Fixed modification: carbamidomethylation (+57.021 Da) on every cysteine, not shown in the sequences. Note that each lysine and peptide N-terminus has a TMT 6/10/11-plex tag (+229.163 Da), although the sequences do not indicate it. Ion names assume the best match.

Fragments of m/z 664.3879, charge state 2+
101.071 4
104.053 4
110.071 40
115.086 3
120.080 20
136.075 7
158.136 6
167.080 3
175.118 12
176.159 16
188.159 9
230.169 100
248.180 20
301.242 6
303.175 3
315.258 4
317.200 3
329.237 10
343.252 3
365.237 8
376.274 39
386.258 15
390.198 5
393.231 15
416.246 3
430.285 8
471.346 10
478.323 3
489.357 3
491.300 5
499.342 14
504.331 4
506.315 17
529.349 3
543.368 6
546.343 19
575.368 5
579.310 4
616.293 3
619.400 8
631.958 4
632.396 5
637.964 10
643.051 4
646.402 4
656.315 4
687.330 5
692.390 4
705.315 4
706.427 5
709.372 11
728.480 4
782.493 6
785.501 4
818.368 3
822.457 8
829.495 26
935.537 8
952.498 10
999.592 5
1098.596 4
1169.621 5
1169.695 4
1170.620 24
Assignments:
mz,ion
376.274,y1 +K
491.300,y2 +D
709.372,y4 +SM
822.457,y5 +L
935.537,y6 +L
393.231,b1 +Y
506.315,b2 +L
619.400,b3 +L
706.427,b4 +S
952.498,b6 +MD
365.237,a1
478.323,a2
104.053,imm. M
136.075,imm. Y
230.169,whole tag
Candidates, best first:
1. YLLSMDK, probability 99%
Modified residues: only the fixed ones; Elemental formula: C55[13C]8H104N10[15N]2O16S; Calculated monoisotopic mass: 1326.7623 Da; Share of listed intensity explained: 39%; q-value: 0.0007; Taxon: Nematostella vectensis; Precursor neutral mass: 1326.761 Da; Order not fixed by the main ion series: none

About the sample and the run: The sample material stems from Nematostella vectensis. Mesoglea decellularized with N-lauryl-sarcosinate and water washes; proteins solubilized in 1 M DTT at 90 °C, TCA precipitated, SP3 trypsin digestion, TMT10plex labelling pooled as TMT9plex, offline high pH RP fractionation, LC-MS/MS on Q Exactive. Recorded for this sample: material: decellularized mesoglea (extracellular matrix). Digestion enzyme: trypsin. Note that the instrument was Q Exactive.